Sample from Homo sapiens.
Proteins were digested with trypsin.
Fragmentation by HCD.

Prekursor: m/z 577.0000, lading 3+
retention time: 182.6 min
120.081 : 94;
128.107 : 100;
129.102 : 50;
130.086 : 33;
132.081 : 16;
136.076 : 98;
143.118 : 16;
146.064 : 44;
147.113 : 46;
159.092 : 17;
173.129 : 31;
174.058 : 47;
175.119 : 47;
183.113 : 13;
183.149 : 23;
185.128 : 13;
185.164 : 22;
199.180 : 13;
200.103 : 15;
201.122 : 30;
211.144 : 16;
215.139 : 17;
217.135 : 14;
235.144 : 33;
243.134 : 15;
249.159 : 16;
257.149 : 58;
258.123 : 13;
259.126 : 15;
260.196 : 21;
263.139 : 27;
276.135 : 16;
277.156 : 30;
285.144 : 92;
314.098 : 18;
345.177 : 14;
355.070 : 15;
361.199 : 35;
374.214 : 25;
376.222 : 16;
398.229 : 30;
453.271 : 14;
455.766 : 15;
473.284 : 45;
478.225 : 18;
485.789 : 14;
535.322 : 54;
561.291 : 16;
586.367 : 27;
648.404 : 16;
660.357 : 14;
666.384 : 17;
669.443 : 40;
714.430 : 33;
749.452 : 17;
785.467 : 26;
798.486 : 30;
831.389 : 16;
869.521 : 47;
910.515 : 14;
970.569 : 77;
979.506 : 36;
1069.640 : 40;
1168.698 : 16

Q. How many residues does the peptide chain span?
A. Residues: 15.

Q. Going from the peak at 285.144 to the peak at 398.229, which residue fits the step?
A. The gap is 113.085, which matches leucine or isoleucine (L/I), residue mass 113.084.

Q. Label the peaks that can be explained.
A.
147.113,y1 +K
669.443,y6
798.486,y7 +E
869.521,y8 +A
970.569,y9 +T
485.789,y9^2
1069.640,y10 +V
535.322,y10^2
1168.698,y11 +V
666.384,y12^2 +Y
285.144,b2 +(ac)-LE
398.229,b3 +I
561.291,b4 +Y
660.357,b5 +V
129.102,y1-18
130.086,y1-17
128.107,a1
257.149,a2
173.129,internal VT-28
183.113,internal VT-18
201.122,internal VT
215.139,internal EI-28
235.144,internal YV-28
243.134,internal EI
249.159,internal IY-28
263.139,internal YV
277.156,internal IY
376.222,internal IYV
136.076,Imm-Y

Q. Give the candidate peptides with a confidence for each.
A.
- (ac)-LEIYVVTAEGLRPVK: high

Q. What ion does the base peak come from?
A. The ion at m/z 128.107 is a1, corresponding to the first residue (L), charge 1+, minus CO.